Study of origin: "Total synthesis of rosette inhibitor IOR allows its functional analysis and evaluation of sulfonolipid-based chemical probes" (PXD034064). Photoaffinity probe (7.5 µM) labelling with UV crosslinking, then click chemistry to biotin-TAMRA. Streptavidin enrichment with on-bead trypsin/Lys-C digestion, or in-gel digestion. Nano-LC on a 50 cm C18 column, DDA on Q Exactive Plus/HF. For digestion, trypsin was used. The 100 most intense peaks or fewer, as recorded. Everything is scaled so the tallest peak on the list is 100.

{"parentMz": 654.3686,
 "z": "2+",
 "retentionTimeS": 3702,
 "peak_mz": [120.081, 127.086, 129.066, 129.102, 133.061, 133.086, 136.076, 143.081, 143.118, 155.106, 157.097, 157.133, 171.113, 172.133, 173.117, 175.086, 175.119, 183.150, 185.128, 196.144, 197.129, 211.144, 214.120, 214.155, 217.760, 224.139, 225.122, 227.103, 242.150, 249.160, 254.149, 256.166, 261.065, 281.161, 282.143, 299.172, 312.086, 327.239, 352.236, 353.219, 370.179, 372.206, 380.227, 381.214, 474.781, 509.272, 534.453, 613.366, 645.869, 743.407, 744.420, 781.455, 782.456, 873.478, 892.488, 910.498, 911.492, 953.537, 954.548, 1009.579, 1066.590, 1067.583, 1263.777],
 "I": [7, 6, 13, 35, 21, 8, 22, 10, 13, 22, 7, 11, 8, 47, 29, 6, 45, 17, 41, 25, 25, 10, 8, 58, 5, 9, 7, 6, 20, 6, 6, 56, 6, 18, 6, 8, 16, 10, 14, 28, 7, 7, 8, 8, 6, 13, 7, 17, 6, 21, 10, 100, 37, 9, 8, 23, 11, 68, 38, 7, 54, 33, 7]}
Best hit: QIGVEPAPLLDR 0.99
Backbone bonds with an ion: 6 of 11; Protein's organism: Salpingoeca rosetta; Observed mass: 1306.723 Da; Order not fixed by the main ion series: Q1-I2, P6-A7, P8-D11
Ions assigned: 781.46 (y(7)), 214.16 (a(2)), 1066.59 (y(10)), 175.12 (y(1)), 782.46 (y(7) isotope), 910.50 (y(8)), 242.15 (b(2)), 281.16 (b(3)-18), 613.37 (y(5)), 509.27 (b(5)-18), 224.14 (b(2)-18), 380.23 (b(4)-18), 381.21 (b(4)-17), 892.49 (y(8)-18), 299.17 (b(3)), 225.12 (b(2)-17), 282.14 (b(3)-17)